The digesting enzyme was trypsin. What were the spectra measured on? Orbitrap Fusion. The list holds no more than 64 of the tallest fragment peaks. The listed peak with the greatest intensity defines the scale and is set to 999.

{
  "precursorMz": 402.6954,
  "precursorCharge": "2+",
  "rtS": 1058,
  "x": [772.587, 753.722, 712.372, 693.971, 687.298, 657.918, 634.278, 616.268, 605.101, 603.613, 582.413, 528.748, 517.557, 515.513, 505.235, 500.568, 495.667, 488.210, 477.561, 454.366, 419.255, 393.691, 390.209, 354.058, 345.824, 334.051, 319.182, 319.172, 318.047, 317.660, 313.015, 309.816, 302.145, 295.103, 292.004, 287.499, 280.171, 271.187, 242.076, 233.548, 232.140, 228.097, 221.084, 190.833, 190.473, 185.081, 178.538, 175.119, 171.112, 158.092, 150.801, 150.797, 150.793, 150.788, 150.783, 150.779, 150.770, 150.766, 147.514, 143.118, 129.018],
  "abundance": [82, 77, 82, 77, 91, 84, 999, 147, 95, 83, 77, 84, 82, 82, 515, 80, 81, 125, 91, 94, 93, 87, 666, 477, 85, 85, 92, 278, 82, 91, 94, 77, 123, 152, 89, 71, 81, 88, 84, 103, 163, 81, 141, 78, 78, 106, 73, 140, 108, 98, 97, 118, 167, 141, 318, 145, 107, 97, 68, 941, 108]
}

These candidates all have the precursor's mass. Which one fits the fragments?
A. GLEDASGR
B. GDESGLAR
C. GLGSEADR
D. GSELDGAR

Answer A: GLEDASGR.

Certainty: near certain
Fragment assignments: a2 143.118; y1-NH3 158.092; b2 171.112; y1 175.119; y2 232.140; y3-NH3 302.145; y3 319.172; y4 390.209; p-H2O^2 393.691; y5-NH3 488.210; y5 505.235; y6-H2O 616.268; y6 634.278